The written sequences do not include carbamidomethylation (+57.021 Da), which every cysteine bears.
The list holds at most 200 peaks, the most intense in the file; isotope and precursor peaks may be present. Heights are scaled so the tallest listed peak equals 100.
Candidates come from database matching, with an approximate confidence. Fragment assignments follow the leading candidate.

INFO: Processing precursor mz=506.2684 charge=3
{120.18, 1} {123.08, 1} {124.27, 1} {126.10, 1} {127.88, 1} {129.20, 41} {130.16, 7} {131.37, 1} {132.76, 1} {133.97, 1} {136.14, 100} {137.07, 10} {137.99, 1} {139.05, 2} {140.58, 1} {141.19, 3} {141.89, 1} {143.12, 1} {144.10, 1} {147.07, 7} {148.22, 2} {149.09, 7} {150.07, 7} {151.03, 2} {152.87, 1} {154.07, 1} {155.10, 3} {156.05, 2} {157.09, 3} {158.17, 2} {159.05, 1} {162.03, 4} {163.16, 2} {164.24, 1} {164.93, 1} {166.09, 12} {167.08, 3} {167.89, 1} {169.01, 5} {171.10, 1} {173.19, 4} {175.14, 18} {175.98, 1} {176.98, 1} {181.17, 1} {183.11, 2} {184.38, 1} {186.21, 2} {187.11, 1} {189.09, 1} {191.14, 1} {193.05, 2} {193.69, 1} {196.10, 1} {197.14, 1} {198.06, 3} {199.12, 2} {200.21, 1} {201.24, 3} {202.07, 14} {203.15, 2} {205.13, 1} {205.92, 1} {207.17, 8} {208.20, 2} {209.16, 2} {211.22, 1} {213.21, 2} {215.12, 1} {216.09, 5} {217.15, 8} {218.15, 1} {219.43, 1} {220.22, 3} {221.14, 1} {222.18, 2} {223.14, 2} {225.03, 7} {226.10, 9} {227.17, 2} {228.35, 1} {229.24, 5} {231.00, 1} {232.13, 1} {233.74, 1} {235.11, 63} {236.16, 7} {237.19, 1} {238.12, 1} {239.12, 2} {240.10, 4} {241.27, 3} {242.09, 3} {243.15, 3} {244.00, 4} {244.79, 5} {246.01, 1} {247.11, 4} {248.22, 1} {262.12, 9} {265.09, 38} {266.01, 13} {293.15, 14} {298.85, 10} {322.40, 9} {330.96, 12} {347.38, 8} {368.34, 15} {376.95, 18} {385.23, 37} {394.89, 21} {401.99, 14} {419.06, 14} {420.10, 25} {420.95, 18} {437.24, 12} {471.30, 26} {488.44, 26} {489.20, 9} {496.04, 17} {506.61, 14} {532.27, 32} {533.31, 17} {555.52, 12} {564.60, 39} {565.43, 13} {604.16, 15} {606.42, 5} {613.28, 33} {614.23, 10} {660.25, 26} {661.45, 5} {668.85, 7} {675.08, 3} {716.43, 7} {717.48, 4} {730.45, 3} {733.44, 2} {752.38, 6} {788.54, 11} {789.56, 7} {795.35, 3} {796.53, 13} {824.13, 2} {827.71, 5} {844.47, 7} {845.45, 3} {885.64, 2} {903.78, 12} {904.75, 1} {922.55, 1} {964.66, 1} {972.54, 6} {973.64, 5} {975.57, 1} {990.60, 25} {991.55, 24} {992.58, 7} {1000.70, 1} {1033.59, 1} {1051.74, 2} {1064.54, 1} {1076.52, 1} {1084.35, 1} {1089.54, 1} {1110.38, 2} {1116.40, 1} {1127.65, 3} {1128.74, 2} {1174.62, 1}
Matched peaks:
136.14	Imm-Y
157.09	y1-H2O
175.14	y1
265.09	a2
293.15	b2
330.96	y8³⁺ or y5²⁺
385.23	y3
394.89	y6²⁺
496.04	y8²⁺
532.27	y4
555.52	y9-H2O²⁺
564.60	y9²⁺
613.28	y10²⁺
660.25	y5
788.54	y6
789.56	y6 isotope
972.54	y8-H2O
990.60	y8
1127.65	y9
1128.74	y9 isotope
Peptide: YEPHSDKKFPLR
Conf.: 0.99
Modified residues: none; Chemical formula: C70H105N19O19; Monoisotopic mass: 1515.7834 Da; Error: -0.0 ppm; Bonds covered: 8 of 11; Species: Fusarium oxysporum

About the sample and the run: Organism of origin: Fusarium oxysporum f. sp. lycopersici 4287. Sample conditions: strain: 4287; extract: secreted proteins, 3 kDa cutoff concentrate, in-gel trypsin digest. The proteins had been digested by trypsin. Instrument: LTQ Orbitrap Elite. The fragment scans are low resolution (about ±0.5 m/z).